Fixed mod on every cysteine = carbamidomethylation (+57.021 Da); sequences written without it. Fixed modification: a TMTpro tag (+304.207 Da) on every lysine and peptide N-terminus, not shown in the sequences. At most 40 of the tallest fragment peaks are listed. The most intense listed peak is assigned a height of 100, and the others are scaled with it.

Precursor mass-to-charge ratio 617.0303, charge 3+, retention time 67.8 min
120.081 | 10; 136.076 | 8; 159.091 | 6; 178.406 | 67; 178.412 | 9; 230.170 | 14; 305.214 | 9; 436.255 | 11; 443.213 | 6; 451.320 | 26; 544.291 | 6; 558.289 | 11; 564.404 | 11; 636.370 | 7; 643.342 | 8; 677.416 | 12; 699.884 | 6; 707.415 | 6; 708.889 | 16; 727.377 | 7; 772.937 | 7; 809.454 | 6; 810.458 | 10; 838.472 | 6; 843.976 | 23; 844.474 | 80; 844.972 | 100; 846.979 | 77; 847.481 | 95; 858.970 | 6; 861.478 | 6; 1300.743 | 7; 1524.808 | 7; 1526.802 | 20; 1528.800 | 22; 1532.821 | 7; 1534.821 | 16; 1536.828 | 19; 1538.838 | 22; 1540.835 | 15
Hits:
  MLSAGVTEAVLK + a sodium ion in place of a proton (+21.982 Da) (site open) | uncertain
Measured neutral mass: 1848.069 Da
Peak labels: 305.214 = cleaved tag | 436.255 = b1 | 451.320 = y1 | 564.404 = y2 | 636.370 = b3 | 707.415 = b4 | 1300.743 = y10

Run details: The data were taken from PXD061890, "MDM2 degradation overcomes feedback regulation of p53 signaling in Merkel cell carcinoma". The sample was obtained from Homo sapiens. Peptides were produced with trypsin as the protease. Data were collected with HCD fragmentation on Orbitrap Fusion Lumos.